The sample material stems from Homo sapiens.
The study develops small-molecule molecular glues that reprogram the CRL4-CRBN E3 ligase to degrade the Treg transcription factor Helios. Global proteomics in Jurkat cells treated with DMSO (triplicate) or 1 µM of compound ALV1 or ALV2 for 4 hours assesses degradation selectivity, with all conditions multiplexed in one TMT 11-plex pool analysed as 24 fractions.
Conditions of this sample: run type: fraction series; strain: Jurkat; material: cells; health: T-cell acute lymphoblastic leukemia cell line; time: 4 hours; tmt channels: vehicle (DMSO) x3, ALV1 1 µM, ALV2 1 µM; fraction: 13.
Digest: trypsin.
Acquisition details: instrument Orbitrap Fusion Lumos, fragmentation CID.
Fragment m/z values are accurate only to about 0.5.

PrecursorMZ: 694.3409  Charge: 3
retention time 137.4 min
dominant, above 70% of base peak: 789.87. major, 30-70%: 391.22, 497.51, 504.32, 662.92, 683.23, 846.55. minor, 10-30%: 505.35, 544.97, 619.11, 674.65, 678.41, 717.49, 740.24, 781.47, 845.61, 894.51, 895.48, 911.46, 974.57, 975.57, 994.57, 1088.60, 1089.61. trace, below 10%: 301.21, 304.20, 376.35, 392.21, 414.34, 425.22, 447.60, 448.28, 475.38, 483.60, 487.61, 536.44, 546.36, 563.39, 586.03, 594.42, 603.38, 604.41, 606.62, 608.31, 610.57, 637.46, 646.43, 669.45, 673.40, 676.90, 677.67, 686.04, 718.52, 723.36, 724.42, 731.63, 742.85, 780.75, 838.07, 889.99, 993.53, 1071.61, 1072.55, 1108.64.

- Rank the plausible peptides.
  {"[TMT6plex]-WFC[Carbamidomethyl]GNVNEQNVLSER": "99%"}

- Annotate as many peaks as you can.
    304.20 y2
  391.22 y3
  504.32 y4
  603.38 y5
  717.49 y6
  845.61 y7
  974.57 y8
  1088.60 y9
  544.97 y9 2+
  594.42 y10 2+
  563.39 b2
  723.36 b3
  894.51 b5
  993.53 b6
  497.51 b6 2+
  619.11 b8 2+
  683.23 b9 2+
  740.24 b10 2+
  789.87 b11 2+
  1071.61 y9-NH3
  975.57 b6-H2O
  1089.61 b7-H2O
  392.21 y3 13C
  505.35 y4 13C
  718.52 y6 13C
  724.42 b3 13C

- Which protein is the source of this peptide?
  HAUS augmin-like complex subunit 3 (HAUS3, Q68CZ6), residues 42 to 56.